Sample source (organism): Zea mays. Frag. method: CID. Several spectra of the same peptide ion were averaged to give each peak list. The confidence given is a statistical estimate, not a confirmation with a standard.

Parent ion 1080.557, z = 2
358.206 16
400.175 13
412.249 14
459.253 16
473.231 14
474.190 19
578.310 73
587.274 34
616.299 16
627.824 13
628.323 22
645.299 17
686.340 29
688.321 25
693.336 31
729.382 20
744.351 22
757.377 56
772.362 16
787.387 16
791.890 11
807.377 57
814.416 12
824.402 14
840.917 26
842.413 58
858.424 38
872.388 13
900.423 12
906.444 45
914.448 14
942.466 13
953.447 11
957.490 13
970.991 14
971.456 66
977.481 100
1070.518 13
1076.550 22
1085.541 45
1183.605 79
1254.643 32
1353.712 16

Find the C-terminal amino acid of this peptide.
T, that is, threonine.

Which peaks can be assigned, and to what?
* 977.481 = y_9
* 1183.605 = b_11
* 578.310 = y_5
* 971.456 = b_9
* 842.413 = b_8
* 807.377 = y_7
* 906.444 = y_8
* 1254.643 = b_12
* 693.336 = y_6
* 628.323 = b_6
* 1076.550 = y_10
* 474.190 = NDPF internal
* 459.253 = PFIT internal
* 1353.712 = b_13
* 358.206 = PFI internal
* 412.249 = b_4
* 473.231 = DPFI internal
* 824.402 = b_8-H2O
* 400.175 = AVND internal
* 814.416 = a_8
* 953.447 = b_9-H2O

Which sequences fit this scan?
VALQSEDVELVAVNDPFITT
Confidence: 99%

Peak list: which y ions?
y5, y6, y7, y8, y9 and y10.

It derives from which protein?
Glyceraldehyde-3-phosphate dehydrogenase 1, cytosolic (GAPC1, P08735), residues 21 to 40 (shared; other genes: 1).